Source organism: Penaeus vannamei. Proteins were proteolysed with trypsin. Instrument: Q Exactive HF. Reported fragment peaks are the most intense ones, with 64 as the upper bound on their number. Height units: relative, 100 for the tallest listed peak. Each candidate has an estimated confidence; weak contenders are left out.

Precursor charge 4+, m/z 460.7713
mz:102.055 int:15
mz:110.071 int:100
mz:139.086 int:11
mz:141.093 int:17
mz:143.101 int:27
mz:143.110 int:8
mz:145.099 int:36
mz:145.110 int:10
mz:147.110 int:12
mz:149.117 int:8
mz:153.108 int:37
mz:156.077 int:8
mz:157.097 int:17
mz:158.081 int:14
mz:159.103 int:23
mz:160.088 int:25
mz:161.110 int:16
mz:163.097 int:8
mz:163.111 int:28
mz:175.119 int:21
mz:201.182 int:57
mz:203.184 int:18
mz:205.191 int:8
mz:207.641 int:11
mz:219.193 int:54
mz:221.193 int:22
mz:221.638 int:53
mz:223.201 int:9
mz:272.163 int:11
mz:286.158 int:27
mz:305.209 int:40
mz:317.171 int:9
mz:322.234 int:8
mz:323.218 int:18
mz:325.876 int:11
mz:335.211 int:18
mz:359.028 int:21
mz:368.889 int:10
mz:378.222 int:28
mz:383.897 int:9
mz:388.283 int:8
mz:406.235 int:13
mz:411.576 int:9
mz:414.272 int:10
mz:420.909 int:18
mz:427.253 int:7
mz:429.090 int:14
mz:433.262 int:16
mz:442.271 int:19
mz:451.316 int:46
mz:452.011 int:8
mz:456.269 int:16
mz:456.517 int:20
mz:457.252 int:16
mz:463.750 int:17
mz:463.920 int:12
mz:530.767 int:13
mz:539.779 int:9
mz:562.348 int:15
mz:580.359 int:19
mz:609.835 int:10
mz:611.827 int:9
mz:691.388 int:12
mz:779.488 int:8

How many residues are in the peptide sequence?
7 residues in total.

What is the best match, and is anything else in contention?
1) [iTRAQ8plex]-HEK[iTRAQ8plex]EQEK[iTRAQ8plex] - high

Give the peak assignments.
{"102.055": "immonium E", "110.071": "immonium H", "221.638": "b1^2+", "286.158": "b2^2+", "305.209": "cleaved tag", "335.211": "b3^3+", "378.222": "b4^3+", "414.272": "a1", "420.909": "b5^3+", "442.271": "b1", "451.316": "y1", "456.269": "prec-H2O^4+", "456.517": "prec-NH3^4+", "463.920": "b6^3+", "562.348": "y2-H2O", "580.359": "y2", "691.388": "y3-NH3"}

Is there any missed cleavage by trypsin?
1 (after K3).

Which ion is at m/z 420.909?
The m/z 420.909 peak is b5^3+, meaning the first 5 residues (HEKEQ), charge 3+.

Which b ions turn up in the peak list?
b1, b2, b3, b4, b5 and b6.